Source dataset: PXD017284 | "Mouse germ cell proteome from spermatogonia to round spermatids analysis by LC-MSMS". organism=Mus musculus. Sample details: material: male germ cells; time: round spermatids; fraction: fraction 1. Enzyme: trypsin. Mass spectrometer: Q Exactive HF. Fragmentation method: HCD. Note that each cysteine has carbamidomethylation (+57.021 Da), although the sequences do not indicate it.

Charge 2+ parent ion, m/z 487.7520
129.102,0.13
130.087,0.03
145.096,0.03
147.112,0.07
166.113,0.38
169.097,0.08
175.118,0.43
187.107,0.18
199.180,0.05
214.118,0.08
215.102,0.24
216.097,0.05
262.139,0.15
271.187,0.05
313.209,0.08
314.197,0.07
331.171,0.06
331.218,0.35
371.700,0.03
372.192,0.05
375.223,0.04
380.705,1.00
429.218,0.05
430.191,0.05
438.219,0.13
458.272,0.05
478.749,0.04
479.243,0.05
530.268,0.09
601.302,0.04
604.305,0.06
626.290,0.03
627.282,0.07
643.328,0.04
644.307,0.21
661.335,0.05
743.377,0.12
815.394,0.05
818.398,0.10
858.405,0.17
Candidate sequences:
* VDVNTDRR [0.99]
Mods: none; Chemical formula: C38H67N15O15; Error: -4.8 ppm; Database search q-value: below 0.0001; Source protein: 45 kDa calcium-binding protein (Sdf4, Q61112); Residues: 109-116; Species: Mus musculus; Order taken from the database: N4-D6
Peak annotations:
- y1, 175.118
- a2, 187.107
- internal VN, 214.118
- b2, 215.102
- internal NT, 216.097
- y2-H2O, 313.209
- y5^2, 331.171
- y2, 331.218
- y6-H2O^2, 371.700
- y6-NH3^2, 372.192
- y6^2, 380.705
- y3-NH3, 429.218
- internal DVNT, 430.191
- y7^2, 438.219
- precursor-H2O^2, 478.749
- precursor-NH3^2, 479.243
- y4-NH3, 530.268
- y5-H2O, 643.328
- y5-NH3, 644.307
- y5, 661.335
- y6-NH3, 743.377
- y7-NH3, 858.405